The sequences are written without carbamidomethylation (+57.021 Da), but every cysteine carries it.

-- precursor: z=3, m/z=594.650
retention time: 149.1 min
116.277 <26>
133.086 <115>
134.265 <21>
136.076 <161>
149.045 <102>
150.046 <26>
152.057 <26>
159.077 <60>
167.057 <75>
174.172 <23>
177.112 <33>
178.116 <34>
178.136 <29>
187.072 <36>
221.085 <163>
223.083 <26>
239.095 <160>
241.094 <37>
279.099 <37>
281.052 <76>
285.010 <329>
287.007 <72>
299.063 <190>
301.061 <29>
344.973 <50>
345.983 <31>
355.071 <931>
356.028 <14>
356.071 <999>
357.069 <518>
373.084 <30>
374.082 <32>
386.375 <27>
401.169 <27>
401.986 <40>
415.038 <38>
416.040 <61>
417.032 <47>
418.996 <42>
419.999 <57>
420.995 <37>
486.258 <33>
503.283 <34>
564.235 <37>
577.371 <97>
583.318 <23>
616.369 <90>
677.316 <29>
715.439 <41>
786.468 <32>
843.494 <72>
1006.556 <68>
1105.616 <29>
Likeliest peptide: DAVDYIVYGAVIQEVK (probable, 90%)
PTMs: none
Calculated mass: 1780.9247 Da
Cleavages seen: 10 of 15
Protein: Trifunctional enzyme subunit beta, mitochondrial (hadhb, Q7ZTH6)
Position in protein: 93-108
Precursor neutral mass: 1780.928 Da
Order not shown by the fragments: D1-A2, V3-D4, Q13-K16
Peak identities: {"136.076": "Imm-Y", "159.077": "a2", "187.072": "b2", "401.169": "b4", "486.258": "y4-17", "503.283": "y4", "564.235": "b5", "616.369": "y5", "677.316": "b6", "715.439": "y6", "786.468": "y7", "843.494": "y8", "1006.556": "y9", "1105.616": "y10"}

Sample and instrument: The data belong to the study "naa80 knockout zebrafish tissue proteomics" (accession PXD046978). Material from Danio rerio was analysed. Recorded for this sample: material: gut; genotype: wild type. For digestion, trypsin was used. Data were collected with HCD fragmentation on Orbitrap Exploris 480.